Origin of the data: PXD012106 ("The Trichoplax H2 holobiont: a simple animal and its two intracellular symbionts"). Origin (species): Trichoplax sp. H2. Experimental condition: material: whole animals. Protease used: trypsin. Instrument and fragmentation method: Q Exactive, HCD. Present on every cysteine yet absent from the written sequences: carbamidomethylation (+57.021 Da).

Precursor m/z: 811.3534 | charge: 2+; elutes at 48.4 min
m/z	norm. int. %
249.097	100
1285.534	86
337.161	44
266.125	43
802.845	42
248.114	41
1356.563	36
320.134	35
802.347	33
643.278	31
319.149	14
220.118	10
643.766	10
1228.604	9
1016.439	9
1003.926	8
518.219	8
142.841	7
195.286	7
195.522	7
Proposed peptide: QHAPGDNNGYEYTR [60%]
Explained peaks:
ion	m/z
y(8)	1016.439
y(11)	1285.534
y(11)(2+)	643.278
y(12)	1356.563
b(2)	266.125
b(3)	337.161
b(2)-H2O	248.114
b(2)-NH3	249.097
b(3)-H2O	319.149
b(3)-NH3	320.134
p-H2O(2+)	802.347
p-NH3(2+)	802.845